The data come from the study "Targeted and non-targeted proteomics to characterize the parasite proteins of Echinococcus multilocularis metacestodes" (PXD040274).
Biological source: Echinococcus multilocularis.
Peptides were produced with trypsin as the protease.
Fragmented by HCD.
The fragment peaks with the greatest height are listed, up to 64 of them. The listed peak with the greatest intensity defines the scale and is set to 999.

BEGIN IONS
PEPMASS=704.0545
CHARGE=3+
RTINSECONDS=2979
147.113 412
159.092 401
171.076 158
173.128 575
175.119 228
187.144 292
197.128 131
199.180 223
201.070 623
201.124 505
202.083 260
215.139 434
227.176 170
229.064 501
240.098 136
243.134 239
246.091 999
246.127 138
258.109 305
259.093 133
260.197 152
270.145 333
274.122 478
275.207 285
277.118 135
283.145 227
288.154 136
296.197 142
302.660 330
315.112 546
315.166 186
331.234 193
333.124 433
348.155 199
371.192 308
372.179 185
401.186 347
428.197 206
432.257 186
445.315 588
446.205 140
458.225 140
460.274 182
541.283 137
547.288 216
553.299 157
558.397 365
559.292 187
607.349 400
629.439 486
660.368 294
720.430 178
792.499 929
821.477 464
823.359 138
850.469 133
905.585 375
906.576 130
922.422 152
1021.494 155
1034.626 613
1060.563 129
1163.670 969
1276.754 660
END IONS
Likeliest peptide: MNSLTSSLLEEIYALGLKK [99%]
PTMs: none
Mass error: +1.2 ppm
Intensity explained: 61%
Bond coverage: 13 of 18
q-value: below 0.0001
Protein: Prostaglandin H2 D isomerase (EmuJ_000459050, A0A068Y500)
Residues: 102-120
Taxon: Echinococcus multilocularis
Measured neutral mass: 2109.142 Da
Fragment assignments: 246.09 is b2 | 1163.67 is y10 | 792.50 is y7 | 1276.75 is y11 | 1034.63 is y9 | 445.32 is y4 | 173.13 is SL-CO internal | 315.11 is b3-H2O | 201.12 is SL internal | 229.06 is b2-NH3 | 629.44 is y6 | 215.14 is LT internal | 333.12 is b3 | 147.11 is y1 | 905.59 is y8 | 558.40 is y5 | 270.15 is SSL-H2O internal | 187.14 is LT-CO internal | 275.21 is y2 | 202.08 is NS internal | 243.13 is LE internal | 199.18 is LL-CO internal | 428.20 is b4-H2O | 315.17 is NSL internal | 372.18 is LEE internal | 227.18 is LL internal | 446.21 is b4 | 288.15 is SSL internal | 259.09 is EE internal | 197.13 is LT-H2O internal